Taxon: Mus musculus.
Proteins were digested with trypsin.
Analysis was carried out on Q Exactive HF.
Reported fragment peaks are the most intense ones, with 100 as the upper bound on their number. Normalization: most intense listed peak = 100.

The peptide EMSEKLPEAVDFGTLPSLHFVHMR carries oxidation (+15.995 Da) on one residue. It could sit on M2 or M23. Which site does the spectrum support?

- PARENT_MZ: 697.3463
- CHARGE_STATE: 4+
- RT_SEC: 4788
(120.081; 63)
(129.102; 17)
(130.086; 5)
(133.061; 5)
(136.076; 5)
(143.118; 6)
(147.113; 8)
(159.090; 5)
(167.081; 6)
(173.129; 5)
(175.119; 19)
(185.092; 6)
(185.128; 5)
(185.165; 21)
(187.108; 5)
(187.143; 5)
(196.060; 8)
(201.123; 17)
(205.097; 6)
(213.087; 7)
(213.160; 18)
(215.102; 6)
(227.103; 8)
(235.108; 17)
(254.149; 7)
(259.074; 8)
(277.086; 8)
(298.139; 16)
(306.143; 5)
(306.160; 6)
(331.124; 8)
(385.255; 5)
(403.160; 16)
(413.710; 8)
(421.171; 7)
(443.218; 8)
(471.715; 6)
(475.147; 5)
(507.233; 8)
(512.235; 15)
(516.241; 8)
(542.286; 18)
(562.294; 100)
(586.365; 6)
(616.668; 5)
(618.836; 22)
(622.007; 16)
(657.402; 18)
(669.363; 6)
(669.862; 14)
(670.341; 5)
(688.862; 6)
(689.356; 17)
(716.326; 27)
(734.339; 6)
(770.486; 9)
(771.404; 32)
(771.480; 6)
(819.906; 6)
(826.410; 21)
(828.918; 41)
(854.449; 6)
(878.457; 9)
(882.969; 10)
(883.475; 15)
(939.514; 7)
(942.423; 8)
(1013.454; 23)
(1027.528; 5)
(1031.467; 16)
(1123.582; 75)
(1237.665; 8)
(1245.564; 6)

When tested against y(9)++ at 562.294, y(14)++ at 828.918 and y(9) at 1123.582, the placement at M2 holds and the placement at M23 does not. M2 is the site: EM[+15.9949]SEKLPEAVDFGTLPSLHFVHMR.

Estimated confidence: 99%
Assigned peaks:
120.081	imm F
167.081	int. PS-H2O
173.129	int. SL-CO
175.119	y(1)
185.092	int. PS
187.108	int. VD-CO
201.123	int. SL
205.097	int. FG
213.087	b(2)-CH4SO
215.102	int. VD
227.103	int. PE
259.074	b(2)-H2O
277.086	b(2)
298.139	int. PEA
306.143	int. FGT
306.160	y(2)
413.710	y(6)++
421.171	int. DFGT
443.218	y(3)
471.715	b(8)-H2O++
475.147	b(4)-H2O
507.233	b(9)-H2O++
512.235	int. PEAVD
516.241	b(9)++
542.286	y(4)
562.294	y(9)++
618.836	y(10)++
669.363	y(11)++
670.341	b(6)-CH4SO
688.862	y(12)-H2O++
689.356	y(5)
716.326	b(6)-H2O
734.339	b(6)
771.404	y(13)++
819.906	y(14)-H2O++
826.410	y(6)
828.918	y(14)++
878.457	y(15)++
942.423	b(8)-H2O
1013.454	b(9)-H2O
1031.467	b(9)
1123.582	y(9)
1245.564	b(11)